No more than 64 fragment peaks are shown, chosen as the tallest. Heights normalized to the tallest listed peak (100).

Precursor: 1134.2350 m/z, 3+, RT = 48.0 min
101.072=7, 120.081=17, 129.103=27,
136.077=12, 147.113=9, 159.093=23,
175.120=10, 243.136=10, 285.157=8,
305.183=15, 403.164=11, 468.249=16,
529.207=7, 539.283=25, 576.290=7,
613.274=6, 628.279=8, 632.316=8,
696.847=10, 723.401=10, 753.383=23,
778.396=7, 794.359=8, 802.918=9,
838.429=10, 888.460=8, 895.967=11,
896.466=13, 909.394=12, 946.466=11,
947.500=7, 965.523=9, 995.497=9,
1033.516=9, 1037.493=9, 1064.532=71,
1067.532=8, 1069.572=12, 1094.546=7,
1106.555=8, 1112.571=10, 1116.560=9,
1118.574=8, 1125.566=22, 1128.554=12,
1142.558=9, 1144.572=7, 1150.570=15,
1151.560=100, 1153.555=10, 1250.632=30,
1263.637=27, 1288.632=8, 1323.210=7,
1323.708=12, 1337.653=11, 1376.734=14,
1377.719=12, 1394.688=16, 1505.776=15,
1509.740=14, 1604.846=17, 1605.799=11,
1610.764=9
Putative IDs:
#1 VGQMTNYDKLILEVWTDGSVSPEDAIAYSAK	99%
Modified residues: none | Precursor error: +8.4 ppm | Intensity explained: 77% | Bonds covered: 22 of 30 | Organism: Nitratidesulfovibrio vulgaris | Neutral mass: 3399.683 Da
Assigned peaks:
101.072 Imm-Q
129.103 a2
136.077 Imm-Y
147.113 y1
159.093 Imm-W
243.136 int LE
285.157 b3
305.183 y3
403.164 int WTD
468.249 y4
539.283 y5
576.290 y11++
613.274 b6-H2O
632.316 b11++
723.401 y7
753.383 b13++
794.359 b7
802.918 b14++
838.429 y8
895.967 b15++
896.466 b15++ 13C
909.394 b8
946.466 b16++
995.497 b17-NH3++
1037.493 b9
1064.532 y10
1067.532 b19-NH3++
1116.560 b20-H2O++
1125.566 b20++
1128.554 precursor-NH3+++
1150.570 b10
1151.560 y11
1250.632 y12
1263.637 b11
1337.653 y13
1376.734 b12
1394.688 y14
1505.776 b13
1509.740 y15
1604.846 b14
1610.764 y16

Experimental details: The study's record names Nitratidesulfovibrio vulgaris str. Hildenborough and Methanococcus maripaludis S2. The digesting enzyme was trypsin. Mass spectrometer: Orbitrap Exploris 480. Fragmentation method: HCD.